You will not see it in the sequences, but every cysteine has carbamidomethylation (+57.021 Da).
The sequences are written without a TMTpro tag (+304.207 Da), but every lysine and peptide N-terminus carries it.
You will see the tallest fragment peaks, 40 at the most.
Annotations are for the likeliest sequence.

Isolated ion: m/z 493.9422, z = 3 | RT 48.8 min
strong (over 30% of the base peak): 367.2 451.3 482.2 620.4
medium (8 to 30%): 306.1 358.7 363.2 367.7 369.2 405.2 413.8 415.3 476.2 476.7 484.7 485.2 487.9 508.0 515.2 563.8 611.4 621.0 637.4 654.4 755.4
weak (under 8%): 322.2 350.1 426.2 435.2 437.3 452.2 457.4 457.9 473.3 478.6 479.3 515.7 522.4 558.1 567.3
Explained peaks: {"y1+": 451.3, "y2+": 611.4, "y2++": 306.1, "y3++": 363.2, "y4++": 413.8, "y5++": 457.4, "b2+": 567.3, "b3+": 654.4, "b4+": 755.4, "b5++": 435.2, "b6++": 515.2, "b4-H2O++": 369.2, "b5-H2O++": 426.2, "y1+ isotope": 452.2}
Peptide candidates: {"VYSTNCK": "high"}
Molecular formula: C52[13C]14H108N12[15N]4O19S
Error: -0.1 ppm
Matched intensity: 30%
Protein: Phosphate-binding protein (KY5_3809, A0A291QBG6)
Protein's organism: Streptomyces formicae
Measured neutral mass: 1478.805 Da
Order taken from the database: V1-Y2

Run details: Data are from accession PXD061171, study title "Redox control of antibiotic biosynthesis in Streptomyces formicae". Origin (species): Streptomyces formicae. The sample: material: whole-cell biomass; medium: SFM agar; time: 5 days growth. Digestion: trypsin. These are CID spectra acquired on Orbitrap Eclipse. Fragment m/z values are accurate only to about 0.5.